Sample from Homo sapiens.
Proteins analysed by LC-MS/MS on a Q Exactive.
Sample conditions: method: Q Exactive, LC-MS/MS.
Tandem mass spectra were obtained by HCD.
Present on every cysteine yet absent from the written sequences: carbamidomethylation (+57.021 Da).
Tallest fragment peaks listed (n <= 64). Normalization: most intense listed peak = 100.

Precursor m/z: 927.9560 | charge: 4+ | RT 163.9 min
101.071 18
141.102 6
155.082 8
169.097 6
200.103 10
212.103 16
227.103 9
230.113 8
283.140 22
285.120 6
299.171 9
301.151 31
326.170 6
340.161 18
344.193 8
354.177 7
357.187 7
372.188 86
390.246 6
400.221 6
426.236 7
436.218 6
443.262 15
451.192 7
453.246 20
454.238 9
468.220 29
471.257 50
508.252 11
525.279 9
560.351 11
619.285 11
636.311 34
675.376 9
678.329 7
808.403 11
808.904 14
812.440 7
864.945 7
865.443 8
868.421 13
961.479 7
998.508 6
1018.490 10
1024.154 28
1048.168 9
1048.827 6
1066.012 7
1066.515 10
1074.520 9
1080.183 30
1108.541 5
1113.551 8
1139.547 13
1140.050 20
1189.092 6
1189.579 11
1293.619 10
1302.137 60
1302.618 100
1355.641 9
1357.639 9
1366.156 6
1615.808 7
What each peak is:
372.188  b4
1302.137  y21²⁺
471.257  b5
636.311  PAPNQQ internal
301.151  b3
1080.183  y27³⁺
468.220  PNQQ internal
1024.154  y25³⁺
283.140  b3-H2O
453.246  b5-H2O
1140.050  y18²⁺ isotope
101.071  immonium Q
340.161  PNQ internal
212.103  PN internal
443.262  a5
808.904  y13²⁺ isotope
868.421  y21³⁺
1139.547  y18²⁺
808.403  y13²⁺
560.351  y5
508.252  PAPNQ internal
1066.515  y17²⁺ isotope
1293.619  y21-NH3²⁺
200.103  QA internal
299.171  QAV internal
1357.639  y22-NH3²⁺
675.376  y6
1355.641  y11
227.103  PE internal
230.113  TQ internal
155.082  b2-H2O
865.443  y14²⁺ isotope
344.193  a4
812.440  y7
354.177  b4-H2O
1066.012  y17²⁺
961.479  b10-NH3
1615.808  y13
678.329  y11²⁺
864.945  y14²⁺
169.097  PA internal
998.508  y8
326.170  PEV internal
400.221  TQAV internal
141.102  PA-CO internal
1366.156  y22²⁺
390.246  y3
Top candidate: ATQAVPAPNQQPEVFCNQIFINNEWHDAVSRK 99%
Precursor mass error: +1.2 ppm
Matched intensity: 77%
Bonds covered: 16 of 31
Species: Homo sapiens
Measured neutral mass: 3707.795 Da